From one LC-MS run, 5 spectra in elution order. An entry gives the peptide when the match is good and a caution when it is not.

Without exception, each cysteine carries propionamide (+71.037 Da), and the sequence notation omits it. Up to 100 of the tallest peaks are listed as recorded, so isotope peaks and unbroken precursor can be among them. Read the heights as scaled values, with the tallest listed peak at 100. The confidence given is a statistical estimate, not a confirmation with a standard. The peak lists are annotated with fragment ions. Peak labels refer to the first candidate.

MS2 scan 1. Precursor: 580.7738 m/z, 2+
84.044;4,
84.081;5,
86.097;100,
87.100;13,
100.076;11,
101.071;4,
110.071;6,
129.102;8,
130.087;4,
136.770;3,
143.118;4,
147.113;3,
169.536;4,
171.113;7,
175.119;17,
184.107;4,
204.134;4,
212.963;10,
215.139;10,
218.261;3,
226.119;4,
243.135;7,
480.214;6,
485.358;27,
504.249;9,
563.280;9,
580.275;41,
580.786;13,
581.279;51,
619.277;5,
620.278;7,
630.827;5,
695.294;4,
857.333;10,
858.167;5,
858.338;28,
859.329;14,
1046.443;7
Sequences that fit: no reliable match

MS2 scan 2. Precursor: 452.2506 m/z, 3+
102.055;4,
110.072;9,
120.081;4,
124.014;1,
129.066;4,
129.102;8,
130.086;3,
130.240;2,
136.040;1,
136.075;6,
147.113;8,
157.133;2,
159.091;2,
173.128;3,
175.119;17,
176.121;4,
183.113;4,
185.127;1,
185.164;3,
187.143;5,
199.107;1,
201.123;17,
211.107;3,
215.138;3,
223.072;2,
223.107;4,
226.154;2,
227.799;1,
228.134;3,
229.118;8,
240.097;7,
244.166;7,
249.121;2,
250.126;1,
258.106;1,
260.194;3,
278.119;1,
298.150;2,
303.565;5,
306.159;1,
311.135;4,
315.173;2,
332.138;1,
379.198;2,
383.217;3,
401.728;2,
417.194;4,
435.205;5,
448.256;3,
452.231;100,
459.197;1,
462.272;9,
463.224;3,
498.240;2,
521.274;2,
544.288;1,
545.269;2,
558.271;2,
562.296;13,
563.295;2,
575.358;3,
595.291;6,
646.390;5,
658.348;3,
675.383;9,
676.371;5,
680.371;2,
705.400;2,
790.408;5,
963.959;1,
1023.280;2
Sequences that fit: unknown

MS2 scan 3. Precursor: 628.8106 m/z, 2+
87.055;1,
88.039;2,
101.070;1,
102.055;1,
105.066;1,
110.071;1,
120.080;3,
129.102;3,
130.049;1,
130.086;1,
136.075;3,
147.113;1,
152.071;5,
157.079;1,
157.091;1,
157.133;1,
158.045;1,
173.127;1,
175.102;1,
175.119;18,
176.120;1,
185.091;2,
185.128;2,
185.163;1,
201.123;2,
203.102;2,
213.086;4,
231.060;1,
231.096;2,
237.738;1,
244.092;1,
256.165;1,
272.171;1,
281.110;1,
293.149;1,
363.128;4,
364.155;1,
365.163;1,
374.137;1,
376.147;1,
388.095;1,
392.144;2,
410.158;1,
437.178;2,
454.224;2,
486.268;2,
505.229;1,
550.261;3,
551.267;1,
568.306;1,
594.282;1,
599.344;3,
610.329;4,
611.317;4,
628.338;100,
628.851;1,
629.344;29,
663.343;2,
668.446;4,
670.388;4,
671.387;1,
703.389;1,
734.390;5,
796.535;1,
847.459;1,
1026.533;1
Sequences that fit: none found

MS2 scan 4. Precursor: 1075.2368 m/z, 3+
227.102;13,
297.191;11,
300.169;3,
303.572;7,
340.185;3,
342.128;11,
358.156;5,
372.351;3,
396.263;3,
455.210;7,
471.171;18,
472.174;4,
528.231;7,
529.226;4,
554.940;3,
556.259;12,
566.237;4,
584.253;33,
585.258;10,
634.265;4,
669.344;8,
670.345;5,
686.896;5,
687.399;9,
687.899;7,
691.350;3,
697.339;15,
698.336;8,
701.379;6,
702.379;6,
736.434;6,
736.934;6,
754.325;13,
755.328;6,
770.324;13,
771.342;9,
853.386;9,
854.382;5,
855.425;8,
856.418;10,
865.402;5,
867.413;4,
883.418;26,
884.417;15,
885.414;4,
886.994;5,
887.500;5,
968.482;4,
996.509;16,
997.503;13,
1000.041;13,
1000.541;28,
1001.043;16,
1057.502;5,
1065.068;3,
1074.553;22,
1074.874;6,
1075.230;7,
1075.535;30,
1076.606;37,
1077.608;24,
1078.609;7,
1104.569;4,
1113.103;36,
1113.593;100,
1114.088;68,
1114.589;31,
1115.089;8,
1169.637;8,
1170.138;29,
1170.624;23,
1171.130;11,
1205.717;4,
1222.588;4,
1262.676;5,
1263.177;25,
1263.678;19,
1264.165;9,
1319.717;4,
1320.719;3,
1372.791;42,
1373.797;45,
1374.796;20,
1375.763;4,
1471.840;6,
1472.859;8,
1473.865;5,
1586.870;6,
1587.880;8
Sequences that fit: no confident match
A peptide near this m/z would explain some peaks: IPEDEIWLPEPESVDVPAKPITTTFLQR (3+), giving 340.185 [b3], 584.253 [b5], 697.339 [b6], 883.418 [b7], 996.509 [b8], 1076.606 [y9], 1372.791 [y12]

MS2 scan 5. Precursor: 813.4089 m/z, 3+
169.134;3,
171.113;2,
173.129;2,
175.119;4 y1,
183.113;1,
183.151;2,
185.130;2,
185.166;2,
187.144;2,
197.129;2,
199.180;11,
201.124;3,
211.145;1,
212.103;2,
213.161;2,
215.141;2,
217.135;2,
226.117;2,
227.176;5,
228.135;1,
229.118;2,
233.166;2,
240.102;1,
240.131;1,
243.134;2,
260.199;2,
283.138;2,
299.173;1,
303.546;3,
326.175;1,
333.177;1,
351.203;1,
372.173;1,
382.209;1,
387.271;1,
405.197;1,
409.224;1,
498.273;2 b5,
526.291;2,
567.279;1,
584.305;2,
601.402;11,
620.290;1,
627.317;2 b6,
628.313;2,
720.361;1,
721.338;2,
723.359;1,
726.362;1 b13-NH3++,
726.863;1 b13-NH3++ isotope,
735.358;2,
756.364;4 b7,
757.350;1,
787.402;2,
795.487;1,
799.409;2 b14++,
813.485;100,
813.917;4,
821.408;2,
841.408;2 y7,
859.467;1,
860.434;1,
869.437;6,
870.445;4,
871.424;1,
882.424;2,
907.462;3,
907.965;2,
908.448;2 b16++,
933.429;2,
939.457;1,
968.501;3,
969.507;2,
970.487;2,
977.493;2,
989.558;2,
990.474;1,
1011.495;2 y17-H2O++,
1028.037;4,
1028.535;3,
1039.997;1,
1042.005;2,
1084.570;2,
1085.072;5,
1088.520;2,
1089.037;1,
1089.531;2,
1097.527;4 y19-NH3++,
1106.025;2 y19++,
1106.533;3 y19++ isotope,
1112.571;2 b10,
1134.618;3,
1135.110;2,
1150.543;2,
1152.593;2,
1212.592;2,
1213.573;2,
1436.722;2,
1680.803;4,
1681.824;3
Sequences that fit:
#1 ARGNVEEWLGKVEEAM[Oxidation]FTSLR - 30%

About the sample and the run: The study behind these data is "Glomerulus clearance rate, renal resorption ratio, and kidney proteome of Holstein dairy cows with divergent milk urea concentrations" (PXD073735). The biological material was derived from Bos taurus. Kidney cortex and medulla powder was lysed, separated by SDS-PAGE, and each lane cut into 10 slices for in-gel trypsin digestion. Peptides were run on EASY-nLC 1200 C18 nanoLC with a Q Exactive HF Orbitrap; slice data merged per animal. The sample was digested using trypsin. Note that the instrument was Q Exactive HF.